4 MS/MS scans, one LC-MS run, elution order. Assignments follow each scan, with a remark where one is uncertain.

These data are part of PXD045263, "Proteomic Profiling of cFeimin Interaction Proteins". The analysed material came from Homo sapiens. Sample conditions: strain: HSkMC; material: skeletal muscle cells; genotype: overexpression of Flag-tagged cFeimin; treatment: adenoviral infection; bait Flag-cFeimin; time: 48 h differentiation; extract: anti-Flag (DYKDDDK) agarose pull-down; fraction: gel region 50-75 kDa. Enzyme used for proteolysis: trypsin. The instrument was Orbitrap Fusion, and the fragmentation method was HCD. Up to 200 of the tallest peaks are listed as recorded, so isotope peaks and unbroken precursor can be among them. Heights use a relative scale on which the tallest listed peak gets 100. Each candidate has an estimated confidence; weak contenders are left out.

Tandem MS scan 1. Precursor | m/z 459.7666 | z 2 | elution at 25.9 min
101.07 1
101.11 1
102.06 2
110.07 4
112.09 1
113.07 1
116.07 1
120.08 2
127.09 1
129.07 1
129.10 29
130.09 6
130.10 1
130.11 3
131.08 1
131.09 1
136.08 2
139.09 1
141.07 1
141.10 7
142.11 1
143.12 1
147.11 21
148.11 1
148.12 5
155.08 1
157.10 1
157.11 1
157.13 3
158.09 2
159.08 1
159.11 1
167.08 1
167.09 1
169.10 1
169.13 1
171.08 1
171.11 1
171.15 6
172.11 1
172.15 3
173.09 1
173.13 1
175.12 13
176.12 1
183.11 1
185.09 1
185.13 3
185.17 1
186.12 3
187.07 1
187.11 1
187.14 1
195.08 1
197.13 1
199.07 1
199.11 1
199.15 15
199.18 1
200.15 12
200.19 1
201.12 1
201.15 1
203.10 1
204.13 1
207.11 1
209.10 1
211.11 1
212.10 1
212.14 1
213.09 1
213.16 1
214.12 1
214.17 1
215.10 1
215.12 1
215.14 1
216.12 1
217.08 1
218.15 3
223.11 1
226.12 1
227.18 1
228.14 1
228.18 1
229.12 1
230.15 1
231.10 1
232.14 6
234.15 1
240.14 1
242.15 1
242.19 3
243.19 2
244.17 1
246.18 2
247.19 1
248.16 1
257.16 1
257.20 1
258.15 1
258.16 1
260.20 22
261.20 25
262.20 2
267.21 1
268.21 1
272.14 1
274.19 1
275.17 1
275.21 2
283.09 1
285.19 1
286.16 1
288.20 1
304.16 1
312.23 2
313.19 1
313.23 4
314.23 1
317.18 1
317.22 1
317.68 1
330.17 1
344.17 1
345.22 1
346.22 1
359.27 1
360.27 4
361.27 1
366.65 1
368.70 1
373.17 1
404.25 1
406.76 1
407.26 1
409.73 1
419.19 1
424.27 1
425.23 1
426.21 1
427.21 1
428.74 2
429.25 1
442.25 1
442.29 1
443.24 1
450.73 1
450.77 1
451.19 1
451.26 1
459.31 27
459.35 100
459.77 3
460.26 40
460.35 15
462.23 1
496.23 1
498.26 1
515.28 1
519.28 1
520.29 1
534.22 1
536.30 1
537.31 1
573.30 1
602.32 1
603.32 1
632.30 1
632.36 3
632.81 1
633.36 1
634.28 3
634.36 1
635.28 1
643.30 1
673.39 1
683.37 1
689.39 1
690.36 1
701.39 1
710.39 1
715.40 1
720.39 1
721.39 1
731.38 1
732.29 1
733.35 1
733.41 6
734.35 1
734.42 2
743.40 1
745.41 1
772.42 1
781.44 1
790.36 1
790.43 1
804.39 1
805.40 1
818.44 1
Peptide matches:
#1 [+57.0215]-KTLDSVAK 25%
#2 K[+57.0215]TLDSVAK 15%
Localization is not certain.
Peak labels, assuming the first: 147.11 (y1), 218.15 (y2), 317.22 (y3), 404.25 (y4), 519.28 (y5), 632.36 (y6), 733.41 (y7), 186.12 (b1), 515.28 (b4), 258.15 (b4²⁺), 602.32 (b5), 701.39 (b6), 772.42 (b7), 129.10 (y1-H2O), 130.09 (y1-NH3), 201.12 (y2-NH3), 715.40 (y7-H2O), 498.26 (b4-NH3), 683.37 (b6-H2O), 673.39 (a6), 459.77 (p²⁺), 101.11 (Imm-K), 130.11 (y1-H2O 13C), 148.12 (y1 13C), 520.29 (y5 13C), 603.32 (b5 13C), 633.36 (y6 13C), 734.42 (y7 13C)

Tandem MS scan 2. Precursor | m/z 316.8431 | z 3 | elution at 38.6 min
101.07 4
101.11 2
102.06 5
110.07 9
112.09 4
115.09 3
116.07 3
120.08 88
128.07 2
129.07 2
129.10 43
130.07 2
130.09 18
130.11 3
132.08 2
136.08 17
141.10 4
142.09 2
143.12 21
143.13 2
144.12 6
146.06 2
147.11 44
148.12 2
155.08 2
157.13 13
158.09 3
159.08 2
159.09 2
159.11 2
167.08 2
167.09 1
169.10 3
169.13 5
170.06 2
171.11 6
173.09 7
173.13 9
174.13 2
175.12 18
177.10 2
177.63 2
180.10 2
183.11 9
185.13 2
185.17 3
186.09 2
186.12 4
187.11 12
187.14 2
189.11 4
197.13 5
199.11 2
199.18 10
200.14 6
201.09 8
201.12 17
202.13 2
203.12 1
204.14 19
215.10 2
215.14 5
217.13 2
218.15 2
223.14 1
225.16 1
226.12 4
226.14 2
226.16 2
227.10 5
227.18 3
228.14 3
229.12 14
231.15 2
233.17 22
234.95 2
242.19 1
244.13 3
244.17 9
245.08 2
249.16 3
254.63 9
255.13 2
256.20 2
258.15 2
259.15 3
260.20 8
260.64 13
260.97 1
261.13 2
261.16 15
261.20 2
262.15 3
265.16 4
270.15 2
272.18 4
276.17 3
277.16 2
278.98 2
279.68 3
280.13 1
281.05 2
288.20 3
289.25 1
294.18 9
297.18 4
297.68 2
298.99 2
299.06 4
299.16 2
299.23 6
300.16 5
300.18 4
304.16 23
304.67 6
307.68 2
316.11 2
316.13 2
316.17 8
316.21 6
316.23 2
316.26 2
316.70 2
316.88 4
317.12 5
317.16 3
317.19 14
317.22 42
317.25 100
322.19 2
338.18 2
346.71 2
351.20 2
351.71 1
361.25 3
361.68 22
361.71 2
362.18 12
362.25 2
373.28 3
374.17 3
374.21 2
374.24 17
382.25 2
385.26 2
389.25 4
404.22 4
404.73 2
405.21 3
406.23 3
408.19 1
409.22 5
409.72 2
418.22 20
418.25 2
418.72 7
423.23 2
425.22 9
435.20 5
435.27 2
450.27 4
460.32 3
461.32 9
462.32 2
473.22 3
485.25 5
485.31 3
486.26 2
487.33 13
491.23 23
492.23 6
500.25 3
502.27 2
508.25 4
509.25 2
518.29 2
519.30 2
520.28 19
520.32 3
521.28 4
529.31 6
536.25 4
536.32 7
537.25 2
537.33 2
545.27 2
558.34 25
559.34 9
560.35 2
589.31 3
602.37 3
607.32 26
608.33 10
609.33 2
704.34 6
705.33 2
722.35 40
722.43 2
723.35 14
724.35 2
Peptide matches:
#1 LLDD[+57.0215]LFR 35%
Peak labels: 175.12 (y1), 322.19 (y2), 435.27 (y3), 607.32 (y4), 304.16 (y4²⁺), 722.35 (y5), 361.68 (y5²⁺), 418.22 (y6²⁺), 227.18 (b2), 158.09 (y1-NH3), 589.31 (y4-H2O), 704.34 (y5-H2O), 409.22 (y6-H2O²⁺), 199.18 (a2), 112.09 (Imm-R-NH3), 120.08 (Imm-F), 304.67 (y4²⁺ 13C), 362.18 (y5²⁺ 13C), 409.72 (y6-H2O²⁺ 13C), 418.72 (y6²⁺ 13C), 608.33 (y4 13C), 609.33 (y4 13C2), 723.35 (y5 13C), 724.35 (y5 13C2)

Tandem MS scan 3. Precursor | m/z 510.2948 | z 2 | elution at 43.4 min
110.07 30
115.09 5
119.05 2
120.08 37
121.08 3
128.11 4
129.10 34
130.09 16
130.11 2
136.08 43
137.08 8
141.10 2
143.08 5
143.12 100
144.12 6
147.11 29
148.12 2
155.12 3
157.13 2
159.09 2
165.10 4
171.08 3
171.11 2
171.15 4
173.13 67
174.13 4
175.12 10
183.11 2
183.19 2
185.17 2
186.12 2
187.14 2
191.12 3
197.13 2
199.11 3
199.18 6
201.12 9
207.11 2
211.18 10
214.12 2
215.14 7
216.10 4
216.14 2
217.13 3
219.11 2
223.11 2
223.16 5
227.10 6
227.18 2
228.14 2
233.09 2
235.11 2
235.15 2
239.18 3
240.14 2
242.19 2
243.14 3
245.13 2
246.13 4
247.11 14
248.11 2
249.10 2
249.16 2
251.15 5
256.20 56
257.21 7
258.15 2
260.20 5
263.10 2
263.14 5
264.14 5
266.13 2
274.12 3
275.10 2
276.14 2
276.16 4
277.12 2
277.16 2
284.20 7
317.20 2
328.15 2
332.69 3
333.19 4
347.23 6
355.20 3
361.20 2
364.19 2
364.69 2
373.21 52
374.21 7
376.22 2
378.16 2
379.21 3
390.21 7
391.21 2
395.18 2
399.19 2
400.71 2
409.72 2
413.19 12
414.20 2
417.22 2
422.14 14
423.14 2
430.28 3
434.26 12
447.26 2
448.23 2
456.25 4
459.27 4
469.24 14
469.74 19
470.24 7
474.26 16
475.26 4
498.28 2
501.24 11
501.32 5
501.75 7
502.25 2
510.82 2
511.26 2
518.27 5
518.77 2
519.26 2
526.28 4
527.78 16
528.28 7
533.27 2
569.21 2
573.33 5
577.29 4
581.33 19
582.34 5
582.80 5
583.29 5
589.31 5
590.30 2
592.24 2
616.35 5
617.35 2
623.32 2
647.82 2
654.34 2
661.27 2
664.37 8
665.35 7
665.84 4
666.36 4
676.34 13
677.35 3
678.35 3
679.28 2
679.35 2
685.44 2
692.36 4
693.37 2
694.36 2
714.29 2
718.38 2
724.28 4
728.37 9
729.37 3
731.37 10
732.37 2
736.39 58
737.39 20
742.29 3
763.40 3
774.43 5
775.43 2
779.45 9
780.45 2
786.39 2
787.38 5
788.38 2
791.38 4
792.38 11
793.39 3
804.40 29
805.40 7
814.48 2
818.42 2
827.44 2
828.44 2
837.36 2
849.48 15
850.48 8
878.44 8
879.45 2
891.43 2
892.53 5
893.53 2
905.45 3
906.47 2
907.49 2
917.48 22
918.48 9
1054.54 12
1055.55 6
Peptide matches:
#1 [+57.0215]-LIYVTPEK 85%
Elemental formula: C48H78N10O14 | Monoisotopic mass: 1018.5699 Da | Precursor mass error: +5.0 ppm | Explained intensity: 38%
Peak labels: 147.11 (y1), 276.16 (y2), 373.21 (y3), 474.26 (y4), 573.33 (y5), 736.39 (y6), 849.48 (y7), 171.11 (b1), 284.20 (b2), 447.26 (b3), 129.10 (y1-H2O), 130.09 (y1-NH3), 258.15 (y2-H2O), 355.20 (y3-H2O), 456.25 (y4-H2O), 718.38 (y6-H2O), 143.12 (a1), 256.20 (a2), 328.15 (internal-TPE), 364.19 (internal-YVT), 376.22 (internal-IYV), 136.08 (Imm-Y), 130.11 (y1-H2O 13C), 137.08 (Imm-Y 13C), 144.12 (a1 13C), 148.12 (y1 13C), 257.21 (a2 13C), 374.21 (y3 13C), 475.26 (y4 13C), 737.39 (y6 13C), 850.48 (y7 13C)

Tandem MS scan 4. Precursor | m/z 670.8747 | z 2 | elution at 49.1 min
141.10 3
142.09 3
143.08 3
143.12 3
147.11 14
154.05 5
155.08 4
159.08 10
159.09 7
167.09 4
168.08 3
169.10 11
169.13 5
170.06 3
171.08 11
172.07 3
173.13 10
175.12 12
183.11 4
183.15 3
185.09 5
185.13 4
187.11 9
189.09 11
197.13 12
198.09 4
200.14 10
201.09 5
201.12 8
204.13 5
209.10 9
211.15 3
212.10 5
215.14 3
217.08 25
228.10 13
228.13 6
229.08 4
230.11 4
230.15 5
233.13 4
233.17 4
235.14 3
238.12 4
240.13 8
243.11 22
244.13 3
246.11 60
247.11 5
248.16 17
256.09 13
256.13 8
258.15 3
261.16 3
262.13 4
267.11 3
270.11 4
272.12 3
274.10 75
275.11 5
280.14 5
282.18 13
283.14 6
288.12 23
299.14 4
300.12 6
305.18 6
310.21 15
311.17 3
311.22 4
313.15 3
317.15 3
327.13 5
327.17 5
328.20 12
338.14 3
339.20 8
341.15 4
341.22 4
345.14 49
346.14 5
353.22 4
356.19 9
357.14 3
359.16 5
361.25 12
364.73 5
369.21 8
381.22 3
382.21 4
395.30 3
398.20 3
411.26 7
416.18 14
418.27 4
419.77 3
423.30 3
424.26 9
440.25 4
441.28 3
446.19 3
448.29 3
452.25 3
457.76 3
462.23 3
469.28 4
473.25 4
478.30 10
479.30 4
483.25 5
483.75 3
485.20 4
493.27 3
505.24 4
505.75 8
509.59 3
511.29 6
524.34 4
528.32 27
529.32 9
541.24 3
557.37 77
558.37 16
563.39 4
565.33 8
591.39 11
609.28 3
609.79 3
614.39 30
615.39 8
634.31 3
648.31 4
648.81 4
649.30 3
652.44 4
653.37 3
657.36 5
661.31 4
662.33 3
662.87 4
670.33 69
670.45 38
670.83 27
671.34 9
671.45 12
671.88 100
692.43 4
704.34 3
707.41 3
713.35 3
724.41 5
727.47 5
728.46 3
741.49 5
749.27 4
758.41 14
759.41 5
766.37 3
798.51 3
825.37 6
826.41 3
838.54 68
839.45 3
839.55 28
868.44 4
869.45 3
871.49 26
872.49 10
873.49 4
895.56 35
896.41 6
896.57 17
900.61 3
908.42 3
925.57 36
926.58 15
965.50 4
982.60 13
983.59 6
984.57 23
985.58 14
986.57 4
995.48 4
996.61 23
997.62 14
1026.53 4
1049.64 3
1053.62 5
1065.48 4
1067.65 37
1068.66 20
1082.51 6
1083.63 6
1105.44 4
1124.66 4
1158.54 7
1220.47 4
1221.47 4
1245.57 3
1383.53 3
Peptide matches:
#1 [+57.0215]-SEAASPALPVITK 50%
#2 SE[+57.0215]AASPALPVITK 25%
Localization is not certain.
Peak labels, assuming the first: 147.11 (y1), 248.16 (y2), 361.25 (y3), 557.37 (y5), 741.49 (y7), 838.54 (y8), 419.77 (y8²⁺), 925.57 (y9), 996.61 (y10), 1067.65 (y11), 274.10 (b2), 345.14 (b3), 416.18 (b4), 230.15 (y2-H2O), 652.44 (y6-H2O), 411.26 (y8-NH3²⁺), 1049.64 (y11-H2O), 256.09 (b2-H2O), 327.13 (b3-H2O), 485.20 (b5-H2O), 246.11 (a2), 317.15 (a3), 141.10 (internal-PA-CO), 143.08 (internal-AA), 159.08 (internal-AS), 169.10 (internal-PA), 169.13 (internal-PV-CO), 183.15 (internal-LP-CO), 185.09 (internal-SP), 185.13 (internal-AL), 197.13 (internal-PV), 201.09 (internal-EA), 211.15 (internal-LP), 212.10 (internal-AAS-H2O), 215.14 (internal-IT), 230.11 (internal-AAS), 238.12 (internal-ASP-H2O), 256.13 (internal-ASP), 272.12 (internal-EAA), 282.18 (internal-PAL), 310.21 (internal-LPV), 327.17 (internal-AASP), 359.16 (internal-EAAS), 369.21 (internal-SPAL), 423.30 (internal-LPVI), 478.30 (internal-PALPV), 591.39 (internal-PALPVI), 247.11 (a2 13C), 275.11 (b2 13C), 311.22 (internal-LPV 13C), 346.14 (b3 13C), 479.30 (internal-PALPV 13C), 558.37 (y5 13C), 839.55 (y8 13C), 926.58 (y9 13C), 997.62 (y10 13C), 1068.66 (y11 13C)